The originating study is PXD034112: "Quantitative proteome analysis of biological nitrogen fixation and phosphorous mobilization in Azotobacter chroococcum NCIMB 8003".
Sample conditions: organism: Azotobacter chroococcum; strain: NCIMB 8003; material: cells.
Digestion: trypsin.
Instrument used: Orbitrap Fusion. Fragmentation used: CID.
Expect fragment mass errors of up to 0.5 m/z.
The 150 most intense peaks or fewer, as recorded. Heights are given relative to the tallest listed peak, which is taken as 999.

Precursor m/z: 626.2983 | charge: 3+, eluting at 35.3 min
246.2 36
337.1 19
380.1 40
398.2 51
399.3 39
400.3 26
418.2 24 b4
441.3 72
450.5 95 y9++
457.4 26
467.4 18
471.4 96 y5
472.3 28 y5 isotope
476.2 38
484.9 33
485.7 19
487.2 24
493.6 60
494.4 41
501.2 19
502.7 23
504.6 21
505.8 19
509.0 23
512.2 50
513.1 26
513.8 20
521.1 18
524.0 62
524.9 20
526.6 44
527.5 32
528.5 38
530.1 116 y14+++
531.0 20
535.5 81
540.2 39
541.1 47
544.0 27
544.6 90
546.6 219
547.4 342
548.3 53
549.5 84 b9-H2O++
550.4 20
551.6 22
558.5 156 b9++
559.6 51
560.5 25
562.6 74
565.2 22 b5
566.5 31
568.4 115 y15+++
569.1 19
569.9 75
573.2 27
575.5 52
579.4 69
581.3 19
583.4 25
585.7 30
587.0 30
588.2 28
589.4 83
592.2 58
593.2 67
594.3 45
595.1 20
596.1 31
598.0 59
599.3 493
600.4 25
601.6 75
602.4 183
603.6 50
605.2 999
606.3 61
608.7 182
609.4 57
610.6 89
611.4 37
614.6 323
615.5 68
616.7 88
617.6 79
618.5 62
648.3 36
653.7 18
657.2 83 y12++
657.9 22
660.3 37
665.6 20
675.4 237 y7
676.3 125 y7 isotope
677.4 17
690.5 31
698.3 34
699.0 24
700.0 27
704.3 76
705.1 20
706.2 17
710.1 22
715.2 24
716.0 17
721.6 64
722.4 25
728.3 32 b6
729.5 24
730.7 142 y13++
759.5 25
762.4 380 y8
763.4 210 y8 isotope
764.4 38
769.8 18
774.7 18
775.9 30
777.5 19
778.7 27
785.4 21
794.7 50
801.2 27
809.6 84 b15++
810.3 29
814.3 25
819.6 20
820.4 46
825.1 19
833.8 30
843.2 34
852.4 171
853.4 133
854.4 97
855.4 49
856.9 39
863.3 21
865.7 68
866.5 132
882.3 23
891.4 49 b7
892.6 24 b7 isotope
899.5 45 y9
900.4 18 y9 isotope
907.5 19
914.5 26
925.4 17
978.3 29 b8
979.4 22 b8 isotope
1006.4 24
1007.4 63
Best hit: SSDKM(+15.99)YYSHSGFPGGIK
Estimated confidence: confident, 99%
Modified residues: oxidation on M5; Chemical formula: C83H121N21O27S; Error: +14.3 ppm; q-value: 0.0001; Measured neutral mass: 1875.873 Da; Stretches of unproven order: G11-F12, P13-G15, I16-K17